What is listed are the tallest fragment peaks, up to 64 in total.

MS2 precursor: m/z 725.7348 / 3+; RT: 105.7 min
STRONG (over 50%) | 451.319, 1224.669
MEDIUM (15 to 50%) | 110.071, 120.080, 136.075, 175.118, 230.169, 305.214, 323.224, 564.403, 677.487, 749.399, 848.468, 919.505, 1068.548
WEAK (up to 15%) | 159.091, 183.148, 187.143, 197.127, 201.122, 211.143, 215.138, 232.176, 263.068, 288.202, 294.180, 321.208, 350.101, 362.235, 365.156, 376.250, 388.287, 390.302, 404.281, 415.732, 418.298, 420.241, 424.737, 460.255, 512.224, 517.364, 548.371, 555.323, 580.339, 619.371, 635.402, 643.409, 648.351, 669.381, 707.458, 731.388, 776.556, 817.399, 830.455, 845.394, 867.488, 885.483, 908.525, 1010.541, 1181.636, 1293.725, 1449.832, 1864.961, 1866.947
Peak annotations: 451.319 = y1 +K[TMTpro] | 564.403 = y2 +L | 677.487 = y3 +L | 776.556 = y4 +V | 420.241 = b1 +[TMTpro]-D | 648.351 = b3 +LD | 749.399 = b4 +T | 848.468 = b5 +V | 919.505 = b6 +A | 731.388 = b4-H2O | 830.455 = b5-H2O | 305.214 = whole tag
Suggested sequence: [TMTpro]-DLDTVASDMM[Oxidation]VLLK[TMTpro]
How sure: 50%
Competing matches: [TMTpro]-DLDTVASDM[Oxidation]MVLLK[TMTpro] - 45%
The site of the modification is ambiguous.
From protein: Retinoid-inducible serine carboxypeptidase (Scpep1, Q920A5)
Taxon: Mus musculus
Observed mass: 2174.183 Da

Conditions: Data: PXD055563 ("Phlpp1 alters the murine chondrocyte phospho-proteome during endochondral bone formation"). Source organism: Mus musculus. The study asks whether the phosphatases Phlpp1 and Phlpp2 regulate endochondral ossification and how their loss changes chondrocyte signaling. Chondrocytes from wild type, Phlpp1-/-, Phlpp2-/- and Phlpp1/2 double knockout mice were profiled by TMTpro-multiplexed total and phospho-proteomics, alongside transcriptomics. Enzyme used for proteolysis: trypsin. Instrument | Orbitrap Fusion Lumos.